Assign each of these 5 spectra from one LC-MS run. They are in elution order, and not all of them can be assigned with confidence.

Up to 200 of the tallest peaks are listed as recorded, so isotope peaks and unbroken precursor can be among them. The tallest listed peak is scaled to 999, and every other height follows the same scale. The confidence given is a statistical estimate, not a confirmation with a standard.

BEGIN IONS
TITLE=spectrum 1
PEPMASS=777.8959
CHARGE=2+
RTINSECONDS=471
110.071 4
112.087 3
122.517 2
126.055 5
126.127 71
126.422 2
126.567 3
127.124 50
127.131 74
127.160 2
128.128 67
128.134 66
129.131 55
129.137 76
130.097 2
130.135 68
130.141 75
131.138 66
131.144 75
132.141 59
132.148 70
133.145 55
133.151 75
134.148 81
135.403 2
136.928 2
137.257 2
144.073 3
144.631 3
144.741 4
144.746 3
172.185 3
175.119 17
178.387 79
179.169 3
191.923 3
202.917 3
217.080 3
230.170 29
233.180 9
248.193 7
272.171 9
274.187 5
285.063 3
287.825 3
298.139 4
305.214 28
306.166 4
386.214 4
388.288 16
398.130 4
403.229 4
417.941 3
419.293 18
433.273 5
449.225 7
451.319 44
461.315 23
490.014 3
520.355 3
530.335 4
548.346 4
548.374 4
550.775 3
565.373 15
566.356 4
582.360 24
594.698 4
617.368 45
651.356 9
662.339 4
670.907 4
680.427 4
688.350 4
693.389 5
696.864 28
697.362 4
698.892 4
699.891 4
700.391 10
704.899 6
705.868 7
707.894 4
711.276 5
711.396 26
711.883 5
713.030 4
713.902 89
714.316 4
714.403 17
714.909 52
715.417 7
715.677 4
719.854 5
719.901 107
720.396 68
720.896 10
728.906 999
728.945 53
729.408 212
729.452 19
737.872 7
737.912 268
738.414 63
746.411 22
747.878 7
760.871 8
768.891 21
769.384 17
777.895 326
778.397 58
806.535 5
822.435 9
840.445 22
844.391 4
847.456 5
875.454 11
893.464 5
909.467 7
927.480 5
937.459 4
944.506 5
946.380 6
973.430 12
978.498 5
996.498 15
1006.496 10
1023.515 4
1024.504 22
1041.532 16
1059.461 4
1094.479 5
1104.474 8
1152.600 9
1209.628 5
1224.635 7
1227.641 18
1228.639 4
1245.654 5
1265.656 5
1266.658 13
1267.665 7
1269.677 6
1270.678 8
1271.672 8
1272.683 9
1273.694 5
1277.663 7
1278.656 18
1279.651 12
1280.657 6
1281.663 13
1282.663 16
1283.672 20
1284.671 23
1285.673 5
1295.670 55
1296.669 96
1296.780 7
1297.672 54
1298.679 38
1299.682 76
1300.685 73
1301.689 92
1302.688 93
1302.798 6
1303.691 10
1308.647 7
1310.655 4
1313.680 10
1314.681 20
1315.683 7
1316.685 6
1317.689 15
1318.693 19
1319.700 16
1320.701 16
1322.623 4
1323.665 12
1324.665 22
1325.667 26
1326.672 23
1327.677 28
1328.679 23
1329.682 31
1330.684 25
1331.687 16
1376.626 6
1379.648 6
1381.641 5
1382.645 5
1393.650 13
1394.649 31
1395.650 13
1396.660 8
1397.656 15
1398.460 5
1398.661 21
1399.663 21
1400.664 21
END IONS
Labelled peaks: 728.906 parent-H3PO4++, 777.895 parent++, 729.408 parent-H3PO4++ isotope, 134.148 reporter, 129.137 reporter, 131.144 reporter, 133.151 reporter, 130.141 reporter, 127.131 reporter, 126.127 reporter, 132.148 reporter, 130.135 reporter, 128.128 reporter, 128.134 reporter, 131.138 reporter, 132.141 reporter, 778.397 parent++ isotope, 133.145 reporter, 129.131 reporter, 127.124 reporter, 617.368 b3-H3PO4+, 451.319 y1+, 305.214 whole tag, 711.396 y3+, 582.360 y2+, 461.315 b1+, 746.411 b4-H3PO4+, 840.445 y4+, 768.891 parent-H2O++, 769.384 parent-H2O++ isotope, 996.498 y6-H3PO4+, 973.430 b5+, 875.454 b5-H3PO4+, 1006.496 b6-H3PO4+, 822.435 y4-H2O+, 1104.474 b6+, 909.467 y5-H3PO4+, 693.389 y3-H2O+, 1094.479 y6+, 530.335 b2-H2O+, 548.346 b2+, 844.391 b4+, 520.355 a2+, 112.087 imm(R-NH3)
Proposed sequence: (tmtpro)-RSS(ph)EEMK(tmtpro) (low) or (tmtpro)-RS(ph)SEEMK(tmtpro) (low)
The peaks do not settle the modification site.

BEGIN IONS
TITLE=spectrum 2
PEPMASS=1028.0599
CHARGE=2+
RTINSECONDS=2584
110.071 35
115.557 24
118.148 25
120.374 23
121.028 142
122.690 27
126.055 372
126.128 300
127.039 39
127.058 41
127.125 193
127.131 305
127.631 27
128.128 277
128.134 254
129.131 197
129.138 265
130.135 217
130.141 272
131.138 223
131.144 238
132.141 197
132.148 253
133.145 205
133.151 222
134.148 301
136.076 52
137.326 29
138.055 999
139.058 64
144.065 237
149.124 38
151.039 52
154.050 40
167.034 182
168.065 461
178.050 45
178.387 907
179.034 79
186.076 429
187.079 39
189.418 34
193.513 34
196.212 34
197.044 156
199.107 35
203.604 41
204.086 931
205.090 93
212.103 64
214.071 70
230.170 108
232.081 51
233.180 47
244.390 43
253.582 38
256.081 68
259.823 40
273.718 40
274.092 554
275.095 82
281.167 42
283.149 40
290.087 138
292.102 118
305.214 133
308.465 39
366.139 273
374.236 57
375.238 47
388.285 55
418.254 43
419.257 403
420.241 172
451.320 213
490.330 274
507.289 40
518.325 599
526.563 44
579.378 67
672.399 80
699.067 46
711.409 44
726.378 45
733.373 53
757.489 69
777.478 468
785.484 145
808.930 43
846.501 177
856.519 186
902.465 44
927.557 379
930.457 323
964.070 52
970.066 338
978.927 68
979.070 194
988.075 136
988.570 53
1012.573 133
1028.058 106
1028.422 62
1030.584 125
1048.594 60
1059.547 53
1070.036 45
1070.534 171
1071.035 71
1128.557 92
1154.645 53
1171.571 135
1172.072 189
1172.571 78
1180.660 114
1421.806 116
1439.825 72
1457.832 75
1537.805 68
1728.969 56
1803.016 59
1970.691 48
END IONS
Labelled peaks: 518.325 b2+, 777.478 y4+, 419.257 b1+, 927.557 b7+, 127.131 reporter, 134.148 reporter, 126.128 reporter, 128.128 reporter, 490.330 a2+, 130.141 reporter, 129.138 reporter, 128.134 reporter, 132.148 reporter, 131.144 reporter, 131.138 reporter, 133.151 reporter, 130.135 reporter, 451.320 y1+, 133.145 reporter, 129.131 reporter, 132.141 reporter, 979.070 parent-H3PO4++, 127.125 reporter, 856.519 b6+, 846.501 y5-H3PO4+, 785.484 b5+, 305.214 whole tag, 1030.584 y7-H3PO4+, 1180.660 b10-H3PO4+, 1028.058 parent++, 1128.557 y7+, 672.399 b4+, 1439.825 y12-H3PO4+, 757.489 a5+, 1537.805 y12+, 579.378 y2+, 507.289 int(PGLAAP)
Proposed sequence: (tmtpro)-NVPGLAAPSS(ph)PTQK(tmtpro) (fairly high)
Error: -0.3 ppm
Bond coverage: 9 of 13
Protein's organism: Mus musculus

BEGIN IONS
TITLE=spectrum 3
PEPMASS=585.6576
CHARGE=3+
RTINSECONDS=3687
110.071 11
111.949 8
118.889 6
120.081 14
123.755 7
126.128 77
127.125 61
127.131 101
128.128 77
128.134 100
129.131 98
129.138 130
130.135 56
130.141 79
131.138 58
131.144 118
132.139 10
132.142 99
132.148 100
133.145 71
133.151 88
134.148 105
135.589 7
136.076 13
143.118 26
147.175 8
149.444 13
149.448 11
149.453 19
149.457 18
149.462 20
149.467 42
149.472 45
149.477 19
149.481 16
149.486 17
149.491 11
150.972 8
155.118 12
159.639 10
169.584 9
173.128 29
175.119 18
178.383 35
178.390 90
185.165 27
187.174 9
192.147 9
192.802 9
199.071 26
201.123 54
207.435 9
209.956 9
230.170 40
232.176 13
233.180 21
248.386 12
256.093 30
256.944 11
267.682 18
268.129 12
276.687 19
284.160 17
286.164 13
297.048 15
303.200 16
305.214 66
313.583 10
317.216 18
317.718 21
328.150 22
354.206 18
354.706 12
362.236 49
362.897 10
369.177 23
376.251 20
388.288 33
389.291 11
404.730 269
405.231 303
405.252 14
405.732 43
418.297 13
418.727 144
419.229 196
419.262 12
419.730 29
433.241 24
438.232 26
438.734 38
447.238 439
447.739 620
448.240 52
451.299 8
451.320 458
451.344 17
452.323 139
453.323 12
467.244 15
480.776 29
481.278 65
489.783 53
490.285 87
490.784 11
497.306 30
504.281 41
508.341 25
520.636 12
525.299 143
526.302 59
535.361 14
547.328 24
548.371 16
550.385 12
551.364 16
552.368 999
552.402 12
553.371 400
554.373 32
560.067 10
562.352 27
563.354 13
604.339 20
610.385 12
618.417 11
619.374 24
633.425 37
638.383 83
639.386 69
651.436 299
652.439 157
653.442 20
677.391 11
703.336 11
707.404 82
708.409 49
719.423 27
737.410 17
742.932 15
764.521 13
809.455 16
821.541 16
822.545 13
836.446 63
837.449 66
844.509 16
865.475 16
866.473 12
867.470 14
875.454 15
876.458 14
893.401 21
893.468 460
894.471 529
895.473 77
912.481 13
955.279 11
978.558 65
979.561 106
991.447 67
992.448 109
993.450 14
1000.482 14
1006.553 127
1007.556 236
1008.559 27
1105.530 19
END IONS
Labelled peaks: 552.368 y2+, 893.468 b6-H3PO4+, 451.320 y1+, 553.371 y2+ isotope, 651.436 y3+, 652.439 y3+ isotope, 525.299 b2+, 452.323 y1+ isotope, 129.138 reporter, 1006.553 b7-H3PO4+, 131.144 reporter, 134.148 reporter, 127.131 reporter, 128.134 reporter, 132.148 reporter, 132.142 reporter, 129.131 reporter, 133.151 reporter, 638.383 b3+, 707.404 b4-H3PO4+, 130.141 reporter, 126.128 reporter, 128.128 reporter, 133.145 reporter, 639.386 b3+ isotope, 991.447 b6+, 305.214 whole tag, 837.449 b5-H3PO4+ isotope, 836.446 b5-H3PO4+, 127.125 reporter, 526.302 b2+ isotope, 131.138 reporter, 130.135 reporter, 362.236 b1+, 708.409 b4-H3PO4+ isotope, 633.425 y3-H2O+, 554.373 y2+ 2nd isotope, 497.306 a2+, 653.442 y3+ 2nd isotope, 276.687 y2++, 317.216 y3-H2O++, 267.682 y2-H2O++, 821.541 y5+, 764.521 y4+, 136.076 imm(Y), 822.545 y5+ isotope, 610.385 a3+, 453.323 y1+ 2nd isotope, 132.139 reporter
Proposed sequence: (tmtpro)-GYLS(ph)EGLVTK(tmtpro) (high)
Error: -0.2 ppm
Bond coverage: 8 of 9
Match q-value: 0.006
Protein's organism: Mus musculus

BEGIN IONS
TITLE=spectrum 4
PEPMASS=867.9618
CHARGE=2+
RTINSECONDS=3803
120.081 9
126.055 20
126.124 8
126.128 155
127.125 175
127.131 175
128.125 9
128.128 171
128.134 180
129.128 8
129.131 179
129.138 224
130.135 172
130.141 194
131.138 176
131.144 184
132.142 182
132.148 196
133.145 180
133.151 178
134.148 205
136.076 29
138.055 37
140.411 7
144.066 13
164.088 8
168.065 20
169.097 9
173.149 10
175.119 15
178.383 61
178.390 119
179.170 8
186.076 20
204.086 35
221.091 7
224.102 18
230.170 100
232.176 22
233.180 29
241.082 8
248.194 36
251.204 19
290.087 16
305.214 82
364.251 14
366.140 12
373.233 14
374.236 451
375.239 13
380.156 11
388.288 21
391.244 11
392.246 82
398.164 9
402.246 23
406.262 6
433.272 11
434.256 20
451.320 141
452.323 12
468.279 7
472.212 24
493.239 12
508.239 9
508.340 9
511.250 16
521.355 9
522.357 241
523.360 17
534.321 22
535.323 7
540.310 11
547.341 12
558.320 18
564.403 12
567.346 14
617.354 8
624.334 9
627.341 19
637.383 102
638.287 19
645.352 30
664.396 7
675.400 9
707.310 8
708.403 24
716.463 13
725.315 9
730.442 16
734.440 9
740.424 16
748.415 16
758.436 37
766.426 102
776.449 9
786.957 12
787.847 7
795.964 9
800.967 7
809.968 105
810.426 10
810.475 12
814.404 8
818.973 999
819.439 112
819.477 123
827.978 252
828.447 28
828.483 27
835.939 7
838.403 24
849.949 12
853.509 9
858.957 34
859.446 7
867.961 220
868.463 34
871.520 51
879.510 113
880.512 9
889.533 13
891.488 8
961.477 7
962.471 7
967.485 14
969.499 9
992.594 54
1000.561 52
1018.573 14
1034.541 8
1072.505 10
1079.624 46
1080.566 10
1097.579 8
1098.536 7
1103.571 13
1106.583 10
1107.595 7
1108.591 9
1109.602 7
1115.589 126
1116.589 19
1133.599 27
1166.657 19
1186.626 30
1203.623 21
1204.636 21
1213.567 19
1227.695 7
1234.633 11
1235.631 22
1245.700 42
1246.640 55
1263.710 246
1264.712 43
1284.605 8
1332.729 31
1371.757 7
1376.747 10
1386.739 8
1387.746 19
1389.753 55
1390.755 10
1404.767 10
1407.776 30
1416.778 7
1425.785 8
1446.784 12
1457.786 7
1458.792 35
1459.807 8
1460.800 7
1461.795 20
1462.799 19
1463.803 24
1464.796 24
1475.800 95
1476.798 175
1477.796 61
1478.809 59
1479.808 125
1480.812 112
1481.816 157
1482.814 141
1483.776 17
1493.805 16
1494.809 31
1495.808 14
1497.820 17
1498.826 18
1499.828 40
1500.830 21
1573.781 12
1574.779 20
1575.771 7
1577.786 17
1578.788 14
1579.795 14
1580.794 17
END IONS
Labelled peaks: 818.973 parent-H3PO4++, 1263.710 y9+, 522.357 y2+, 129.138 reporter, 867.961 parent++, 134.148 reporter, 132.148 reporter, 130.141 reporter, 131.144 reporter, 132.142 reporter, 128.134 reporter, 133.145 reporter, 129.131 reporter, 133.151 reporter, 131.138 reporter, 127.125 reporter, 127.131 reporter, 130.135 reporter, 128.128 reporter, 126.128 reporter, 451.320 y1+, 1115.589 b8-H3PO4+, 819.477 parent-H3PO4++ isotope, 879.510 y5+, 766.426 y4+, 637.383 y3+, 305.214 whole tag, 992.594 y6+, 1000.561 b7-H3PO4+, 871.520 b6-H3PO4+, 1079.624 y7+, 1264.712 y9+ isotope, 1245.700 y9-H2O+, 758.436 b5-H3PO4+, 868.463 parent++ isotope, 858.957 parent-H2O++, 1186.626 b9-H3PO4+, 645.352 b4-H3PO4+, 472.212 b1+, 838.403 b5-H2O+, 1116.589 b8-H3PO4+ isotope, 1213.567 b8+, 1166.657 y8+, 627.341 int(PSSLLE), 638.287 b3-H2O+, 558.320 b3-H3PO4+, 523.360 y2+ isotope, 748.415 y4-H2O+, 452.323 y1+ isotope, 880.512 y5+ isotope, 969.499 b6+, 128.125 reporter, 725.315 b4-H2O+, 126.124 reporter, 129.128 reporter, 1284.605 b9+, 859.446 parent-NH3++, 1098.536 b7+
Proposed sequence: (tmtpro)-S(ph)PSSLLEDAK(tmtpro) (high)
Error: -0.4 ppm
Bond coverage: 9 of 9
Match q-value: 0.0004
Protein's organism: Mus musculus

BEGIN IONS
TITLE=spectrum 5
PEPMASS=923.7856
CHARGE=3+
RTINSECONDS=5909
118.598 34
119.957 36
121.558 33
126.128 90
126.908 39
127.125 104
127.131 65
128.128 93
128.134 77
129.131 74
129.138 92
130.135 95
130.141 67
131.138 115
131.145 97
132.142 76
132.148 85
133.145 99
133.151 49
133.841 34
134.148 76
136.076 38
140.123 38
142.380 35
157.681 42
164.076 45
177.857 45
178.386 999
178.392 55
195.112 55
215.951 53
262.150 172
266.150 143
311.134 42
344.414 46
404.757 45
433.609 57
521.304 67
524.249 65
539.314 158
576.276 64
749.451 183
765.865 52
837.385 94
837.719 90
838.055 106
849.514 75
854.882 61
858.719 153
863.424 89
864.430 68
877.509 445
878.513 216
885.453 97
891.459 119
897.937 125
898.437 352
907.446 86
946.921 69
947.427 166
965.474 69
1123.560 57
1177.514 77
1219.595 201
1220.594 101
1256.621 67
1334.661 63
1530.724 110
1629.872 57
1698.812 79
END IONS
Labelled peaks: 877.509 b5+, 878.513 b5+ isotope, 1219.595 y11+, 749.451 b4+, 262.150 y2+, 539.314 b2+, 266.150 int(PPA), 897.937 y18-H3PO4++, 131.138 reporter, 127.125 reporter, 1220.594 y11+ isotope, 133.145 reporter, 131.145 reporter, 130.135 reporter, 128.128 reporter, 129.138 reporter, 126.128 reporter, 863.424 y7+, 132.148 reporter, 128.134 reporter, 134.148 reporter, 132.142 reporter, 849.514 a5+, 129.131 reporter, 946.921 y18++, 864.430 y7+ isotope, 521.304 b2-H2O+, 130.141 reporter, 127.131 reporter, 524.249 y4+, 133.151 reporter
Proposed sequence: (tmtpro)-FSPLQPPAPSGS(ph)PSATPLEFDSR (medium) or (tmtpro)-FSPLQPPAPS(ph)GSPSATPLEFDSR (very low)
The peaks do not settle the modification site.
Protein's organism: Mus musculus

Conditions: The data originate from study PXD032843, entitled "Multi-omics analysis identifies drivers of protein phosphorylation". Sample: Mus musculus. The study asks which genetic factors drive protein phosphorylation across genetically diverse mice. Heart, kidney and liver from one male and one female mouse of each of 58 Collaborative Cross strains were profiled for proteins, phosphopeptides and transcripts. Phosphorylation QTL were mapped and mediation analysis identified kinases and other regulators. Each run is a TMT multiplex of many mice. Urea lysis, reduction/alkylation, Lys-C/trypsin digestion, TMT16plex (heart, kidney) or TMT11plex (liver) labelling with pooled reference channel, Fe-NTA phosphopeptide enrichment; nanoLC on Orbitrap Eclipse/Lumos, SPS-MS3, FAIMS. Conditions of this sample: strain: Collaborative Cross strains (mixed in multiplex); material: kidney; treatment: fasted 6 hours; extract: Fe-NTA phosphopeptide enrichment; multiplexed samples: male and female mice of 58 Collaborative Cross strains plus pooled reference. Proteolytic enzyme: trypsin. Which fragmentation method? HCD.